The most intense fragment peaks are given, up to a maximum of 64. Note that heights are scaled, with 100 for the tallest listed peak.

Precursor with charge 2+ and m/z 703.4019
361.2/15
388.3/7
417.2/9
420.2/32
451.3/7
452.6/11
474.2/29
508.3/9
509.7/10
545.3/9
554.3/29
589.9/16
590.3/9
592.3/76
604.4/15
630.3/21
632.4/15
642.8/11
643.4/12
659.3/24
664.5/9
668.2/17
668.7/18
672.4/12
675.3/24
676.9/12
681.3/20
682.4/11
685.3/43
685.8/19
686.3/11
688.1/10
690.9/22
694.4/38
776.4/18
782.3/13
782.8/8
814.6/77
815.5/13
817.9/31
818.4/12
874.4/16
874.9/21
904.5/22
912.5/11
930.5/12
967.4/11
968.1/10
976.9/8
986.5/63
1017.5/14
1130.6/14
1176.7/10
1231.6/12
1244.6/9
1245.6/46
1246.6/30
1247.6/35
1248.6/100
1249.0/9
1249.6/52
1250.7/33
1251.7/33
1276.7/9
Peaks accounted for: 630.3: y6+ | 814.6: y8+ | 986.5: y10+ | 420.2: b1+ | 592.3: b3+ | 776.4: b5+ | 904.5: b7+ | 1017.5: b8+ | 1130.6: b9+ | 1231.6: b10+ | 912.5: y9-NH3+ | 694.4: prec-H2O++ | 815.5: y8+ isotope
Potential peptides:
  (tmtpro)-DGDAIGALLTR (confidence 0.99)
PTMs: a TMTpro tag on the N-terminus; Molecular formula: C54[13C]7H105N15[15N]2O20; Theoretical neutral mass: 1404.7897 Da; Error: -0.3 ppm; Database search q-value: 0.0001; Organism: Streptomyces formicae; Neutral mass: 1404.789 Da; Order taken from the database: G2-D3, A4-I5, G6-A7

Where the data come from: The sample material stems from Streptomyces formicae. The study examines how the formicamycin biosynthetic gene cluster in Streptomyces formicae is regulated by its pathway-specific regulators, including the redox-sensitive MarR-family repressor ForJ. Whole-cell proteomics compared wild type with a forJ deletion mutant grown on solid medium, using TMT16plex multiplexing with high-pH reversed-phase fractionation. Experimental condition: material: whole-cell biomass; medium: SFM agar; time: 5 days growth. The peptides come from proteins digested with trypsin. The instrument was Orbitrap Eclipse, and the fragmentation method was CID. MS2 resolution: low (0.5 m/z tolerance).